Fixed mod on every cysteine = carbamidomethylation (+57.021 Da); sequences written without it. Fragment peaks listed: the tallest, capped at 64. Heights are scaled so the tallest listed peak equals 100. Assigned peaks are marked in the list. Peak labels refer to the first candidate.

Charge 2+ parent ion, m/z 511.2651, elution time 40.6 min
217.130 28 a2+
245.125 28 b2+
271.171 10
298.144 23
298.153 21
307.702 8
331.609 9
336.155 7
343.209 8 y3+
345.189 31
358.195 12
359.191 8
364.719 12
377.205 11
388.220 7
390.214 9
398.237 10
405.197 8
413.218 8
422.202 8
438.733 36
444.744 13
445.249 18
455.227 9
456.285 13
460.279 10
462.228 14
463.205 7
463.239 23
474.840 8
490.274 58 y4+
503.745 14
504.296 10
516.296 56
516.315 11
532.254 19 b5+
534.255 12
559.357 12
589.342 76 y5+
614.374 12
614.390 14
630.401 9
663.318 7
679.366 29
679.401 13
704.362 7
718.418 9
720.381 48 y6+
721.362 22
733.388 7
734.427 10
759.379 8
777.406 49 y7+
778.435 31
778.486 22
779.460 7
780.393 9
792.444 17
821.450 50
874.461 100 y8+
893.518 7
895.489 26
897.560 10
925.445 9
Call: FPGMVFAPR [confident, 99%]
Modifications: none | Formula: C49H72N12O10S | Monoisotopic mass: 1020.5215 Da | Bonds covered: 6 of 8 | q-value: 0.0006 | Protein: Tol-Pal system protein TolB (tolB, Q9A3H4) | Position in protein: 243-251 | Protein's organism: Caulobacter vibrioides | Precursor neutral mass: 1020.516 Da | Residues the ladder does not order: A7-R9

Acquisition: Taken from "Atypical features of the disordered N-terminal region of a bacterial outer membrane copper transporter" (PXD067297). Species: Caulobacter vibrioides NA1000. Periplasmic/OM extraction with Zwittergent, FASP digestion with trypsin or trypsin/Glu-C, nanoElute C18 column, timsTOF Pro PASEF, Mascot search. Conditions of this sample: strain: NA1000; medium: PYE. Protein digestion was performed with trypsin. Measured on timsTOF Pro.